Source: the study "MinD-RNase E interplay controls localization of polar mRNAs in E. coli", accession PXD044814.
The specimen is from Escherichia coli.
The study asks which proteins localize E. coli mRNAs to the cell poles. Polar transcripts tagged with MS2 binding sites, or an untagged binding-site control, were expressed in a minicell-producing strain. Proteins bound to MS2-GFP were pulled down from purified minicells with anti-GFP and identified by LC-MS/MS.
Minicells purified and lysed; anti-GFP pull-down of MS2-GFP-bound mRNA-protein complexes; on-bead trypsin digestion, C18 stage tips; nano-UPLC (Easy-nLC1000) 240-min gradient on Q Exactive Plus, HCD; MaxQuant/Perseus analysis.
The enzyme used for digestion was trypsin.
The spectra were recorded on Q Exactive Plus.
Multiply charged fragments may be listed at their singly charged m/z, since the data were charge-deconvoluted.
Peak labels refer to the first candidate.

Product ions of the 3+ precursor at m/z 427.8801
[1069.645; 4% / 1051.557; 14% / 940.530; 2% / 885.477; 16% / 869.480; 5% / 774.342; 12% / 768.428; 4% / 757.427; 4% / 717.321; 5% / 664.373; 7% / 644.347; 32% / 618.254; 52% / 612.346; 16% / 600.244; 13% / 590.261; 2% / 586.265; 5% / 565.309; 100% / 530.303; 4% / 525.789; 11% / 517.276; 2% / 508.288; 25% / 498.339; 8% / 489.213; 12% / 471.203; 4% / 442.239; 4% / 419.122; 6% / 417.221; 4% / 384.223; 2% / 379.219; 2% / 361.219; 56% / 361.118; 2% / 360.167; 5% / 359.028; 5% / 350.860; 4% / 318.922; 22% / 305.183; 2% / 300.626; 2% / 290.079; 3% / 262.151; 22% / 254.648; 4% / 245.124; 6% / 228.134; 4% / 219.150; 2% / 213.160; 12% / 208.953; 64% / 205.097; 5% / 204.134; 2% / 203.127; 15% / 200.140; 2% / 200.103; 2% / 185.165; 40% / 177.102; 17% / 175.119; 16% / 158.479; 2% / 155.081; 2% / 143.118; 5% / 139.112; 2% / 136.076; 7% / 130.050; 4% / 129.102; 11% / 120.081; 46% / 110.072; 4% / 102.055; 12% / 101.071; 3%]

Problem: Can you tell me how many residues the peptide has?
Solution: It contains 11 residues.

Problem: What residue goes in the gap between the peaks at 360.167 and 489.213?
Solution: Here the gap is 129.046, a match for glutamate (E) with its residue mass of 129.043.

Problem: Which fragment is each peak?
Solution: 175.119 y1, 262.151 y2, 361.219 y3, 508.288 y4, 254.648 y4++, 565.309 y5, 664.373 y6, 200.140 b2, 360.167 b3, 489.213 b4, 618.254 b5, 717.321 b6, 774.342 b7, 245.124 y2-NH3, 471.203 b4-H2O, 600.244 b5-H2O, 300.626 b5-H2O++, 590.261 a5, 177.102 internal GF-CO, 205.097 internal GF, 290.079 internal C(+57.02)E, 361.118 internal AC(+57.02)E, 419.122 internal C(+57.02)EE, 102.055 E immonium, 120.081 F immonium

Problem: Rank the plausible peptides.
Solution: KAC(+57.02)EEVGFVSR
Confidence: 99%

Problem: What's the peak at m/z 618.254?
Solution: That's b5 at m/z 618.254, in other words the first 5 residues (KACEE), charge 1+.

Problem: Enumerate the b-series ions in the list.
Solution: b2, b3, b4, b5, b6 and b7.

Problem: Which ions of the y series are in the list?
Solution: y1, y2, y3, y4, y5 and y6.